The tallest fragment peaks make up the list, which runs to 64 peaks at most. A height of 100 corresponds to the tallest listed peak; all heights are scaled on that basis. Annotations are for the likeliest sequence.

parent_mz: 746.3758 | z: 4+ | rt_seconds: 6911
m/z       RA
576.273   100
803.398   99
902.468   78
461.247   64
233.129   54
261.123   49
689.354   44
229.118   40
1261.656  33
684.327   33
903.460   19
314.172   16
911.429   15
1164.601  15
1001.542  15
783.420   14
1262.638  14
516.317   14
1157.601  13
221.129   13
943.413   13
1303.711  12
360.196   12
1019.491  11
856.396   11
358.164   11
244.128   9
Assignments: y5 576.27; y7 803.40; y8 902.47; y4 461.25; int(YP-CO) 233.13; int(YP) 261.12; y6 689.35; b2 229.12; y11 1261.66; y10 1164.60; y9 1001.54; y22 2+ 1262.64; b10 1157.60; y3 360.20; b3 358.16
Candidates, best first:
  DLETEISKLQQESGYPYVVNIDTANR (prob. 0.99)
Mods: none | Theoretical neutral mass: 2981.4618 Da | Explained intensity: 78% | Bond coverage: 13 of 25 | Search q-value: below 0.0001

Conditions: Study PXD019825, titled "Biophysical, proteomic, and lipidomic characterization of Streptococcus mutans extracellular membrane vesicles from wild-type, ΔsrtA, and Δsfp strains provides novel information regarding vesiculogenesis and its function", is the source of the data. This sample is of Streptococcus mutans serotype C origin. Recorded for this sample: material: cytoplasmic membrane; medium: Terleckyj defined medium; genotype: sfp deletion. The enzyme used for digestion was trypsin. Run on Q Exactive HF.